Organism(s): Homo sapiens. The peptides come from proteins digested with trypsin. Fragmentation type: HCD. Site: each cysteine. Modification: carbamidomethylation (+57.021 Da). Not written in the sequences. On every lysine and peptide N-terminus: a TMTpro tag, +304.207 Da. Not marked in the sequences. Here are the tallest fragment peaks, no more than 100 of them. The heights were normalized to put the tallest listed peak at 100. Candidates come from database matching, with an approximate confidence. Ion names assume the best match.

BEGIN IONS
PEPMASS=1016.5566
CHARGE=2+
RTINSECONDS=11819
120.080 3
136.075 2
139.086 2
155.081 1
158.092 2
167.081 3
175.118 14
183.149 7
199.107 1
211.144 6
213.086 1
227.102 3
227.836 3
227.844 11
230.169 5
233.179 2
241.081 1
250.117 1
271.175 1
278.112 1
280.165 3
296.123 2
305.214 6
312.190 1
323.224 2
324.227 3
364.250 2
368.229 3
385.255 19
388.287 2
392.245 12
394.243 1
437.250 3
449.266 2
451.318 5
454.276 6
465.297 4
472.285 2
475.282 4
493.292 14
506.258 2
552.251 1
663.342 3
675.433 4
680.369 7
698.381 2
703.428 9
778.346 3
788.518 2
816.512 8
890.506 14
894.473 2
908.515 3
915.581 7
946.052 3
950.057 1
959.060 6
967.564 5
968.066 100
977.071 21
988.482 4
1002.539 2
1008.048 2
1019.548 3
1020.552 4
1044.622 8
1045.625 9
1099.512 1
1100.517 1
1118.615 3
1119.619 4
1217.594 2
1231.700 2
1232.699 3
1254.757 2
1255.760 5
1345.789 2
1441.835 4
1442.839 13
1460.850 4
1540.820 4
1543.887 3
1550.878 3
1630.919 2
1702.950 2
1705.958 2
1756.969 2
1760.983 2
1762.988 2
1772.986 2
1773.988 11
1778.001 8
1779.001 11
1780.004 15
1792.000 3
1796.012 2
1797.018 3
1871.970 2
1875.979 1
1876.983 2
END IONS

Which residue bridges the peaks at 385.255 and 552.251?
The observed gap, 166.996, agrees with the residue mass of serine (S) with phosphorylation, 166.998.

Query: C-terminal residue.
Arginine [R].

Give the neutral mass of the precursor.
2031.099 Da, i.e. (m/z − 1.00728) × 2.

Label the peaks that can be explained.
{"175.118": "y1", "385.255": "y3", "552.251": "y4", "778.346": "y6", "988.482": "y8", "392.245": "b1", "493.292": "b2", "703.428": "b4", "816.512": "b5", "915.581": "b6", "1044.622": "b7", "1254.757": "b9", "158.092": "y1-NH3", "271.175": "y2-NH3", "368.229": "y3-NH3", "454.276": "y4-H3PO4", "680.369": "y6-H3PO4", "890.506": "y8-H3PO4", "1019.548": "y9-H3PO4", "1099.512": "y9-H2O", "1118.615": "y10-H3PO4", "1231.700": "y11-H3PO4", "1441.835": "y13-H3PO4", "475.282": "b2-H2O", "364.250": "a1", "465.297": "a2", "675.433": "a4", "788.518": "a5", "967.564": "prec-H3PO4^2", "1008.048": "prec-NH3^2", "312.190": "internal-TPL", "324.227": "internal-PLL", "305.214": "whole tag", "1020.552": "y9-H3PO4+i", "1045.625": "b7+i", "1100.517": "y9-H2O+i"}

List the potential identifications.
STPLLVEPLPES[Phospho]PLR - 99%

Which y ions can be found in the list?
y1, y3, y4, y6 and y8.

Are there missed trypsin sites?
Count: 0.

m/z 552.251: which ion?
m/z 552.251 corresponds to y4, i.e. the last 4 residues (SPLR), charge 1+.

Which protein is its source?
PDZ domain-containing protein 4 (PDZD4, Q76G19), residues 479 to 493.